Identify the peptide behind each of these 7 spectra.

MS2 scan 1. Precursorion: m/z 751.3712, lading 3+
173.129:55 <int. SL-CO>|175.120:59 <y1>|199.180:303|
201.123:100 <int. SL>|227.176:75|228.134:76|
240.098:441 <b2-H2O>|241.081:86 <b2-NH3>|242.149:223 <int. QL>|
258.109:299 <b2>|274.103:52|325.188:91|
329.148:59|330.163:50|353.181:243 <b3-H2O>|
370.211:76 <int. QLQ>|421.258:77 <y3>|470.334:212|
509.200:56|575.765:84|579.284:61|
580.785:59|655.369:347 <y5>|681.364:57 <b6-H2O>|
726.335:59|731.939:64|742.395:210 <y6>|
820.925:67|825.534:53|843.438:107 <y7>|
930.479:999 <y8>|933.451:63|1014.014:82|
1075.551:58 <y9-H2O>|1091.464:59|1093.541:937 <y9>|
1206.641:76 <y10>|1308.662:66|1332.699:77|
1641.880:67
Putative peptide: EQLQSLMDTLYSTSPHFVR (prob. 99%)
Calculated monoisotopic mass: 2251.0943 Da; Intensity explained: 71%; Bond coverage: 9 of 18; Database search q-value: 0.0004; Protein: Myosin motor domain-containing protein (NEMVEDRAFT_v1g4553, A7RUF9)

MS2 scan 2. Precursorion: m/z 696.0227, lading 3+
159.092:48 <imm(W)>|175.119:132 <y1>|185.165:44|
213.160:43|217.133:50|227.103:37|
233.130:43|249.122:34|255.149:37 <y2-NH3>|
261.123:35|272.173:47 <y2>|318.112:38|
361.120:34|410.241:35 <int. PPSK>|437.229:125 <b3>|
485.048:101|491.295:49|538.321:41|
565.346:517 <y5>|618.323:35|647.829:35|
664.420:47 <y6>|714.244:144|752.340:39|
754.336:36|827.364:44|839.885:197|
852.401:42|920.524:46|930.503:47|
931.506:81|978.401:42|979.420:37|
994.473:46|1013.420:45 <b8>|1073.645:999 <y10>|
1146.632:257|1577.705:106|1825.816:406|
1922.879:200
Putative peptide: WLHNMTDDPPSKVPPVPR (prob. 90%)
Calculated monoisotopic mass: 2085.0466 Da; Intensity explained: 46%; Bond coverage: 6 of 17; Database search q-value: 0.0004; Protein: NADH dehydrogenase [ubiquinone] 1 alpha subcomplex subunit 12 (NEMVEDRAFT_v1g181597, A7RT53)

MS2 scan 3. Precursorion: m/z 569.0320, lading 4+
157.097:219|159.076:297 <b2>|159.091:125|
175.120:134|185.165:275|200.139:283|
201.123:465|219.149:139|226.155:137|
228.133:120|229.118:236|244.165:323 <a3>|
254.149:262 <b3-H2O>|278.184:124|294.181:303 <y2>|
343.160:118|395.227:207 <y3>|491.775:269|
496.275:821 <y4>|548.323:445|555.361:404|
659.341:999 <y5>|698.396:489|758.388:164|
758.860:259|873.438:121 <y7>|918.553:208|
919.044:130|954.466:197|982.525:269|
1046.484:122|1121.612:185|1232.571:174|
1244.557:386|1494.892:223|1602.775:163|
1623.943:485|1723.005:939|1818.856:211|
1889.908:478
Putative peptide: GTLPDHEKEFVFDVYTTFK (prob. 90%)
Calculated monoisotopic mass: 2272.1052 Da; Intensity explained: 28%; Bond coverage: 6 of 18; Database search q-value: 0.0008; Protein: Arsenite methyltransferase (NEMVEDRAFT_v1g98842, A7RZM6)

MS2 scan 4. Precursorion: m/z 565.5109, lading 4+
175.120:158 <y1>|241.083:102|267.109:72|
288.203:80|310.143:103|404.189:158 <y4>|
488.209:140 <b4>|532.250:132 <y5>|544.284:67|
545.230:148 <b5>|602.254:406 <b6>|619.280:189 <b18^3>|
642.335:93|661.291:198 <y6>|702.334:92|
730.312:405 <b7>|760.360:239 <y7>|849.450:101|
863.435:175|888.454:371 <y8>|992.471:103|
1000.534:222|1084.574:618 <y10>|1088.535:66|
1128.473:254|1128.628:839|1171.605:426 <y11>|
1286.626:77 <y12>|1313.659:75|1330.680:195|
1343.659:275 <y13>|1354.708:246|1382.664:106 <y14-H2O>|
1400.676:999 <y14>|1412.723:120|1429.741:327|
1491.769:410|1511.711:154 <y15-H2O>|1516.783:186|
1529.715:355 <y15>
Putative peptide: SREDGGQEGGDSPVKVEQGGDR (prob. 99%)
Calculated monoisotopic mass: 2258.0159 Da; Intensity explained: 59%; Bond coverage: 15 of 21; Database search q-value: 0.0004; Protein: Hyaluronan/mRNA-binding protein domain-containing protein (NEMVEDRAFT_v1g240667, A7RTY8)

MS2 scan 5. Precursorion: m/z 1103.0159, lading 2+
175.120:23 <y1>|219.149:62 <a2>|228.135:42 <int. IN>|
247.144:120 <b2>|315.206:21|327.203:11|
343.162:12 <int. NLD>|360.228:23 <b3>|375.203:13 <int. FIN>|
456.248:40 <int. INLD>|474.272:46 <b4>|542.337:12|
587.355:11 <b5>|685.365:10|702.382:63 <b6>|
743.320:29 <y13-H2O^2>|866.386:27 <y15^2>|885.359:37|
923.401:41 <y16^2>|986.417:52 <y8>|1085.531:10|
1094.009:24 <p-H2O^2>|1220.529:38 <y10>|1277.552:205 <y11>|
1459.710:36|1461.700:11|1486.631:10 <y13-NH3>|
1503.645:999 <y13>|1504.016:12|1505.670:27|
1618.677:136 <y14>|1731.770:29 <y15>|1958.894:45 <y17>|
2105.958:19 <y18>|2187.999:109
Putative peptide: VFINLDPEGPHTC(cam)GYC(cam)GLR (prob. 99%)
Calculated monoisotopic mass: 2204.0143 Da; Intensity explained: 88%; Bond coverage: 10 of 18; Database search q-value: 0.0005; Protein: Complex I-13kD-A (NEMVEDRAFT_v1g90763, A7RRE7)

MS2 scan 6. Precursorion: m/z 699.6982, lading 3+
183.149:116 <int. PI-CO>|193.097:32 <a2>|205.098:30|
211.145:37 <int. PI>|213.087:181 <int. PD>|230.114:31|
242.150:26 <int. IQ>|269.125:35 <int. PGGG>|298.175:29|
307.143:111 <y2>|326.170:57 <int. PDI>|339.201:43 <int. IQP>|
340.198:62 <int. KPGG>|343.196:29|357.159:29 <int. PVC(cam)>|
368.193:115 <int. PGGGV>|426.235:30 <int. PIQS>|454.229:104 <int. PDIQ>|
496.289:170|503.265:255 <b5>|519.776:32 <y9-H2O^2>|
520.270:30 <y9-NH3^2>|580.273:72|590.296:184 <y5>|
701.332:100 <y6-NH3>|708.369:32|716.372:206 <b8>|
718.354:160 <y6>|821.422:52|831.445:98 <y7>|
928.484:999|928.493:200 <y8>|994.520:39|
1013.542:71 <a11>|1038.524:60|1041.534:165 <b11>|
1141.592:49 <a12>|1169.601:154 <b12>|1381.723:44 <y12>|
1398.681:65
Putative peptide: GYKPGGGVPDIQPIQSPVC(cam)K (prob. 90%)
Calculated monoisotopic mass: 2096.0725 Da; Intensity explained: 63%; Bond coverage: 8 of 19; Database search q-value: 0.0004; Protein: Uncharacterized protein (NEMVEDRAFT_v1g247512, A7SUN8)

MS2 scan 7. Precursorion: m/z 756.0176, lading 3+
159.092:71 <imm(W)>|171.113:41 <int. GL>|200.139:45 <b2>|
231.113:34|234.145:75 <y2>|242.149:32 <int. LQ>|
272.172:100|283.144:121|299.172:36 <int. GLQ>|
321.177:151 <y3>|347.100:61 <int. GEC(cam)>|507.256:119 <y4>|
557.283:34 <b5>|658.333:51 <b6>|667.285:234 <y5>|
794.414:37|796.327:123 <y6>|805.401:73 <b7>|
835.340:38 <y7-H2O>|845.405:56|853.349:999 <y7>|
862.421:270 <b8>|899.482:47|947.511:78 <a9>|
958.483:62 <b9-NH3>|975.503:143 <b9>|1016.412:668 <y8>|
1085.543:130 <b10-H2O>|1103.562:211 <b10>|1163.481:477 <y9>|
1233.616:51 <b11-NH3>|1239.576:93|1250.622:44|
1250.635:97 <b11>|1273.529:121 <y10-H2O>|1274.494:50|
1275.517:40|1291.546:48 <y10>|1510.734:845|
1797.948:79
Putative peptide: AKGWNTFGLQFYGEC(cam)WSSK (prob. 99%)
Calculated monoisotopic mass: 2265.0313 Da; Intensity explained: 75%; Bond coverage: 14 of 18; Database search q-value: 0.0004; Protein: Uncharacterized protein (NEMVEDRAFT_v1g243529, A7S8B2)

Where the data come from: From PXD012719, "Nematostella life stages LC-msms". Biological source: Nematostella vectensis. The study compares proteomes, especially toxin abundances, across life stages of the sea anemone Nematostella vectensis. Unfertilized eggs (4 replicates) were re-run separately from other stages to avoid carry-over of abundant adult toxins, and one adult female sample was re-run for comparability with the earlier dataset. The protease here was trypsin. Instrument used: Q Exactive. Processing: isotope clusters collapsed and converted to charge 1; other peaks left as measured.